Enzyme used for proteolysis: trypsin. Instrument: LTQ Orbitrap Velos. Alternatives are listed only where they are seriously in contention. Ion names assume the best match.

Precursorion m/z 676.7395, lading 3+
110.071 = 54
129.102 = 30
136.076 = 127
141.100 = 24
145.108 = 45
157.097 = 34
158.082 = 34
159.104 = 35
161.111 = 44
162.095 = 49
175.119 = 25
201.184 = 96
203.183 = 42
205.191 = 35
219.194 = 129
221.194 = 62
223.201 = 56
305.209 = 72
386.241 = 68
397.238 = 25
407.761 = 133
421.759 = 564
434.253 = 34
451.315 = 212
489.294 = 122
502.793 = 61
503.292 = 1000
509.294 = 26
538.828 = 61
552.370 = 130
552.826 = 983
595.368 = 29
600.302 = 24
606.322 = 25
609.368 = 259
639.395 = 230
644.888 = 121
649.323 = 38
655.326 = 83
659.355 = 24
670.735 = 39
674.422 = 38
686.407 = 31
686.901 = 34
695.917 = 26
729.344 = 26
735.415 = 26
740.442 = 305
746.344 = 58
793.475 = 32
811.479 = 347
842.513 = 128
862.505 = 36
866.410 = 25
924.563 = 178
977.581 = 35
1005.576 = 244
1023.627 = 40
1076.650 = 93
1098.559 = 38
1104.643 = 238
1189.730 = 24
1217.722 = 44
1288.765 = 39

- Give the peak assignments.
  503.292: b6²⁺ | 552.826: b7²⁺ | 421.759: b5²⁺ | 811.479: y5 | 740.442: y4 | 609.368: b8²⁺ | 1005.576: b6 | 1104.643: b7 | 639.395: y3 | 451.315: y1 | 924.563: y6 | 552.370: y2 | 842.513: b5 | 136.076: Y immonium | 644.888: b9²⁺ | 1076.650: a7 | 305.209: cleaved tag | 386.241: b4²⁺ | 1217.722: b8 | 1023.627: y7 | 670.735: precursor-H2O³⁺ | 1288.765: b9 | 674.422: b3 | 977.581: a6 | 686.901: b10-NH3²⁺ | 793.475: y5-H2O | 686.407: b10-H2O²⁺ | 397.238: y5-H2O²⁺ | 1189.730: a8

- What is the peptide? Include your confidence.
  (+304.21)-RVNPAYVIATSTK(+304.21)
Confidence in the match: 99%

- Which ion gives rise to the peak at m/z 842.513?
  The signal at m/z 842.513 corresponds to b5, namely the first 5 residues (RVNPA), charge 1+.

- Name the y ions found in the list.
  y1, y2, y3, y4, y5, y6 and y7.

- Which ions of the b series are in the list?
  b3, b4, b5, b6, b7, b8 and b9.

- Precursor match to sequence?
  -1.1 ppm, based on a calculated m/z of 676.7402.